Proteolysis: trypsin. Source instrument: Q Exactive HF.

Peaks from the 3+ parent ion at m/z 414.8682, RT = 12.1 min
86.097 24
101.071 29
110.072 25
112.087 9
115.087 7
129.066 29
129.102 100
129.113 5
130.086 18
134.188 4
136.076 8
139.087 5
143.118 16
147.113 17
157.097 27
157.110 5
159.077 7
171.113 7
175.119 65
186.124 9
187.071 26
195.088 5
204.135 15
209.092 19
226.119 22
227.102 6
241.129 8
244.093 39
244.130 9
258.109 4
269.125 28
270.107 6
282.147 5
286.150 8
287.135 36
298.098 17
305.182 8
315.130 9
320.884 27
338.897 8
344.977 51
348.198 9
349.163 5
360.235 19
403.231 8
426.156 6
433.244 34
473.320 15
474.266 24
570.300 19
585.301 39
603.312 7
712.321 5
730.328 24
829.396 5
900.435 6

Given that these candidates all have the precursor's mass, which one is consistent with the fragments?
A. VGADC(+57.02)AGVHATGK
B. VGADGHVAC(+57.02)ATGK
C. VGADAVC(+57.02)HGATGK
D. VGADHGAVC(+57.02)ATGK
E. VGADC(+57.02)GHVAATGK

C
Tally of matched b and y ions: 6 for A, 6 for B, 9 for C, 6 for D and 5 for E.

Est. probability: 99%
Fragment matches: imm(H) at 110.072, a2 at 129.102, y1-17 at 130.086, b2-18 at 139.087, y1 at 147.113, b2 at 157.097, y2-18 at 186.124, y2 at 204.135, GAD internal at 244.093, ADA internal at 258.109, GATG internal at 287.135, y3 at 305.182, GADA internal at 315.130, C(+57.02)HGA internal at 426.156, y5 at 433.244, y6 at 570.300, y7-18 at 712.321, y7 at 730.328, y8 at 829.396, y9 at 900.435